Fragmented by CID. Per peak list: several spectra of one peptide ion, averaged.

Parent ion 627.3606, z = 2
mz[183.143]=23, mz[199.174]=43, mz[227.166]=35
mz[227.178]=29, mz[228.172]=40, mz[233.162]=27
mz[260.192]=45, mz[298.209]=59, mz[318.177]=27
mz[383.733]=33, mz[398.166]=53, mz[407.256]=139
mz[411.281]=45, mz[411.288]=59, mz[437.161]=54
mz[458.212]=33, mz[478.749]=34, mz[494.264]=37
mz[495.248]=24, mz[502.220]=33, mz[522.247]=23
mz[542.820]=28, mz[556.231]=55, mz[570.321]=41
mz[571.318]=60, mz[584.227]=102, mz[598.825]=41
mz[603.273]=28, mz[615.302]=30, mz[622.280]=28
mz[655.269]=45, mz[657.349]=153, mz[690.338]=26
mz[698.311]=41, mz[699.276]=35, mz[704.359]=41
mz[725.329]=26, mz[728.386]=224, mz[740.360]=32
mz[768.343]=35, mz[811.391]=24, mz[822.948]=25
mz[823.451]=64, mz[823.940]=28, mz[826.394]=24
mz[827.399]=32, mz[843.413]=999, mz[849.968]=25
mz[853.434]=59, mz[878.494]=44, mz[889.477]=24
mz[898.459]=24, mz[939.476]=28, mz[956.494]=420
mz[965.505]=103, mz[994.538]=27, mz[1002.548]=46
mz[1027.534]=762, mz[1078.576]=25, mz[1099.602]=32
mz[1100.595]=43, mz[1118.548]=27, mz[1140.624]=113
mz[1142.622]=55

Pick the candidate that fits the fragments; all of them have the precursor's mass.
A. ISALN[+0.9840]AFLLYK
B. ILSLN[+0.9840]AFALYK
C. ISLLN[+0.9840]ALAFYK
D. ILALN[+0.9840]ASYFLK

D, sequence ILALN[+0.9840]ASYFLK.

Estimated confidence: 0.99
Fragment matches:
y7: 843.41
y9: 1027.53
y8: 956.49
y6: 728.39
y5: 657.35
y3: 407.26
y10: 1140.62
b4: 411.29
b3: 298.21
internal-N[+0.9840]ASY: 437.16
internal-SYF: 398.17
y2: 260.19
a2: 199.17
y4: 570.32
y8^2: 478.75
b2: 227.18
y8-NH3: 939.48
y7-NH3: 826.39